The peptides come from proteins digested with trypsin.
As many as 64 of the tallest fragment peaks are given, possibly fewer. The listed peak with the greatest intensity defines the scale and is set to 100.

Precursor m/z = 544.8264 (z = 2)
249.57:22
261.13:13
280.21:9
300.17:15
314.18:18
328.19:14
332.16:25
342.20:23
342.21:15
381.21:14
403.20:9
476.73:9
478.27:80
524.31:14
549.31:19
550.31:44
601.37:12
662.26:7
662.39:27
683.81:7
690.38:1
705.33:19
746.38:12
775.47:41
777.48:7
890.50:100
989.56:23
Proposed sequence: VVDLIAPYAK
P(correct): 0.50
Alternatives: VVDLLAPYAK, 0.50
I/L variants: identical fragment masses.
Measured neutral mass: 1087.638 Da
Peak labels, taking the likeliest candidate: b3 = 314.18, internal APY = 332.16, internal DLI = 342.20, y3 = 381.21, y4 = 478.27, y5 = 549.31, y6 = 662.39, y7 = 775.47, y8 = 890.50, y9 = 989.56